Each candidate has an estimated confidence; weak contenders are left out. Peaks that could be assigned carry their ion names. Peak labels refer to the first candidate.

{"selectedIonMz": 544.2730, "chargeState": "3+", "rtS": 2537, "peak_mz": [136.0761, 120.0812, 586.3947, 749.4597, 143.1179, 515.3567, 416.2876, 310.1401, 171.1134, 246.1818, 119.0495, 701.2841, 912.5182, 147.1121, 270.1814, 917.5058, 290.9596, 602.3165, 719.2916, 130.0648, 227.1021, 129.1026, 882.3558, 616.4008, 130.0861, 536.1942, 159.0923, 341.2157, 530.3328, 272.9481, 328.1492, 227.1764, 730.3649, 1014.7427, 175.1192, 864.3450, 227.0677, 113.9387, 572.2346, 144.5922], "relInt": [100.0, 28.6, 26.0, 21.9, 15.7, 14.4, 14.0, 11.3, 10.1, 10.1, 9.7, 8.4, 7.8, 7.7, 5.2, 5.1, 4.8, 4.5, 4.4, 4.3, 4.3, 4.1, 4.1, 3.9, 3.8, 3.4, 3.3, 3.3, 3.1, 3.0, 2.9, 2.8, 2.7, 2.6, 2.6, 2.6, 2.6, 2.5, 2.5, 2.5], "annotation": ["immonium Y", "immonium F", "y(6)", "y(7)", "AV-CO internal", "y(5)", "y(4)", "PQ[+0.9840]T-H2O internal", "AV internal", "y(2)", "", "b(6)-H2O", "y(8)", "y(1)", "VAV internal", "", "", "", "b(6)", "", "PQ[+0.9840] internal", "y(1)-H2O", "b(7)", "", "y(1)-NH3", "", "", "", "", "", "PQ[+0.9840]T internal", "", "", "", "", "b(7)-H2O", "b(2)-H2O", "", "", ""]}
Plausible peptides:
* EDPQ[+0.9840]TFYYAVAVVK (very high)
Mods: deamidation on Q4
Chemical formula: C77H111N15O24
Precursor error: +2.8 ppm
Share of listed intensity explained: 82%
Residues the ladder does not order: E1-F6, A11-V12

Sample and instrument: Taxonomy: Homo sapiens. Sample conditions: material: saliva; clinical group: healthy. Cleavage enzyme: trypsin. The fragmentation method was HCD.